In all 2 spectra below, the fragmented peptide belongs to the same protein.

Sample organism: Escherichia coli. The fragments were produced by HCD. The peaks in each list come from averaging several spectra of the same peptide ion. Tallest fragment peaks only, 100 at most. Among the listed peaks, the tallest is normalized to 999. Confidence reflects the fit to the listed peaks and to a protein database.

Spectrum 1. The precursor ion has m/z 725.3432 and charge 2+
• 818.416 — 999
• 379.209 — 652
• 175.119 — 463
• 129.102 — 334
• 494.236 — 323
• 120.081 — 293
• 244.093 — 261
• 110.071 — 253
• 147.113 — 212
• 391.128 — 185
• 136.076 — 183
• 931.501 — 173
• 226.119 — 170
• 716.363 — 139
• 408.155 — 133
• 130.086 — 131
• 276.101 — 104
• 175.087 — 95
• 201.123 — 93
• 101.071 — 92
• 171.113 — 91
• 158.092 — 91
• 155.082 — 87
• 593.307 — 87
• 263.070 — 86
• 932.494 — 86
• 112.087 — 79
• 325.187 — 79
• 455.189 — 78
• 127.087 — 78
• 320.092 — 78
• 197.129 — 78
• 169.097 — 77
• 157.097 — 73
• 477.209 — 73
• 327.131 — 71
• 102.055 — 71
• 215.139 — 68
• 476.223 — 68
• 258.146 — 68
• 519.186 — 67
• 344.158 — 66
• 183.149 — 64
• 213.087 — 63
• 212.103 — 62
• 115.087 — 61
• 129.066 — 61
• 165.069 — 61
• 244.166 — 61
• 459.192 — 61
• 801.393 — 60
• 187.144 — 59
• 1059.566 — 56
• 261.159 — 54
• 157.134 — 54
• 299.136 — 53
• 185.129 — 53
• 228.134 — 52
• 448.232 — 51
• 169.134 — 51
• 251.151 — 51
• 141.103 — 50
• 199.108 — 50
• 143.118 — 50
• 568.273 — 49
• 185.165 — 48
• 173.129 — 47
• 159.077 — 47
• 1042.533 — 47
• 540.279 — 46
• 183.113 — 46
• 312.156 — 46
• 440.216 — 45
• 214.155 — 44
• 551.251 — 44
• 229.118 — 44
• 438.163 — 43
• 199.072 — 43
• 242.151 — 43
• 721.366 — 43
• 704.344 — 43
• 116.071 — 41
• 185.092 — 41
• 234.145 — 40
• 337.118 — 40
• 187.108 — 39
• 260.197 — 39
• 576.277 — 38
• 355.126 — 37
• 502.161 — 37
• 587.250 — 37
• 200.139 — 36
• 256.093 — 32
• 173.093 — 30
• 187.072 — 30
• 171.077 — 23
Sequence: AGDM(+15.99)QLPQVN(+0.98)GFR (prob. 0.99)
What each peak is:
| m/z | ion |
|---|---|
| 101.07 | a2 |
| 112.09 | R-NH3 immonium |
| 120.08 | F immonium |
| 129.07 | b2 |
| 158.09 | y1-NH3 |
| 175.12 | y1 |
| 200.14 | int(QV-CO) |
| 214.16 | int(QL-CO) |
| 226.12 | int(PQ) |
| 228.13 | int(QV) |
| 242.15 | int(QL) |
| 244.09 | b3 |
| 263.07 | int(DM(+15.99)) |
| 276.10 | int(M(+15.99)Q) |
| 320.09 | int(GDM(+15.99)) |
| 325.19 | int(PQV) |
| 327.13 | b4-CH4SO |
| 379.21 | y3 |
| 391.13 | b4 |
| 440.22 | int(PQVN(+0.98)) |
| 455.19 | b5-CH4SO |
| 476.22 | y4-H2O |
| 477.21 | y4-NH3 |
| 494.24 | y4 |
| 502.16 | b5-NH3 |
| 519.19 | b5 |
| 568.27 | b6-CH4SO |
| 576.28 | y5-NH3 |
| 593.31 | y5 |
| 704.34 | y6-NH3 |
| 721.37 | y6 |
| 801.39 | y7-NH3 |
| 818.42 | y7 |
| 931.50 | y8 |
| 932.49 | y8 13C |
| 1042.53 | y9-NH3 |
| 1059.57 | y9 |

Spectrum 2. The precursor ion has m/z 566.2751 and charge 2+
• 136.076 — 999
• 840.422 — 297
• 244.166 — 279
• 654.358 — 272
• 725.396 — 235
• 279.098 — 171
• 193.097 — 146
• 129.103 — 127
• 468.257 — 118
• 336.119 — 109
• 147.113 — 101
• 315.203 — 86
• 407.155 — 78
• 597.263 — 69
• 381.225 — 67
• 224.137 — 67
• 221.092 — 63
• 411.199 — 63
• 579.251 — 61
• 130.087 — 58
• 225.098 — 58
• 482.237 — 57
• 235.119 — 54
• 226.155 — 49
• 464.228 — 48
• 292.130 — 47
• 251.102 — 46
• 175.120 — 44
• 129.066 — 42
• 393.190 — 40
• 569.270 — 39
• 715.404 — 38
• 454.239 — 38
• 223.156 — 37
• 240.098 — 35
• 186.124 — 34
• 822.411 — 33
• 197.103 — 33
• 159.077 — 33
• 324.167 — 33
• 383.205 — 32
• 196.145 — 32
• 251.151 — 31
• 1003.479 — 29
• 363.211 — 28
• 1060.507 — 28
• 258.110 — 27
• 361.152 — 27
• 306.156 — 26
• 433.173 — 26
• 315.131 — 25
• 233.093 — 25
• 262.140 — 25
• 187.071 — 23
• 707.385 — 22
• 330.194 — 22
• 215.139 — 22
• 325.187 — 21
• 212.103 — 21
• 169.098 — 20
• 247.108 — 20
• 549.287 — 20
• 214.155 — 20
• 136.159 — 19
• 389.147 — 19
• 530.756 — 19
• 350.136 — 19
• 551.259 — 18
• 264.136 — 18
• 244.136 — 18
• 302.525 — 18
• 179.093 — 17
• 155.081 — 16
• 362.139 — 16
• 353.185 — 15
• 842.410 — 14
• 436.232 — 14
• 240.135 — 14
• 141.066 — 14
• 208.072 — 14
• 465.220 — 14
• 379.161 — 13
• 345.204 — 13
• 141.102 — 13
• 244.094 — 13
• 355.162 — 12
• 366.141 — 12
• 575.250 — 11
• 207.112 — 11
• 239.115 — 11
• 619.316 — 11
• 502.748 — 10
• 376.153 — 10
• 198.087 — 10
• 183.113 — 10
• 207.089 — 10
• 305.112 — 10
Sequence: AGYDASVSHPK (prob. 0.99)
What each peak is:
| m/z | ion |
|---|---|
| 129.07 | b2 |
| 129.10 | y1-H2O |
| 130.09 | y1-NH3 |
| 136.08 | Y immonium |
| 141.07 | int(AS-H2O) |
| 147.11 | y1 |
| 159.08 | int(AS) |
| 187.07 | int(DA) |
| 193.10 | int(GY-CO) |
| 197.10 | int(SH-CO) |
| 207.09 | int(SH-H2O) |
| 221.09 | int(GY) |
| 225.10 | int(SH) |
| 226.16 | y2-H2O |
| 235.12 | int(HP) |
| 244.17 | y2 |
| 251.10 | int(YD-CO) |
| 264.14 | a3 |
| 279.10 | int(YD) |
| 292.13 | b3 |
| 306.16 | int(VSH-H2O) |
| 324.17 | int(VSH) |
| 336.12 | int(GYD) |
| 350.14 | int(YDA) |
| 363.21 | y3-H2O |
| 379.16 | a4 |
| 381.23 | y3 |
| 389.15 | b4-H2O |
| 407.16 | b4 |
| 411.20 | int(SVSH) |
| 468.26 | y4 |
| 530.76 | y10^2+ |
| 654.36 | y6 |
| 707.39 | y7-H2O |
| 725.40 | y7 |
| 822.41 | y8-H2O |
| 840.42 | y8 |
| 1003.48 | y9 |
| 1060.51 | y10 |

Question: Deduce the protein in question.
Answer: Copper-exporting P-type ATPase (copA, Q59385).

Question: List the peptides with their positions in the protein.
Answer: AGYDASVSHPK (59-69), AGDMQLPQVNGFR (572-584).

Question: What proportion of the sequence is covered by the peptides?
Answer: 3% of the sequence (24 out of 834 residues).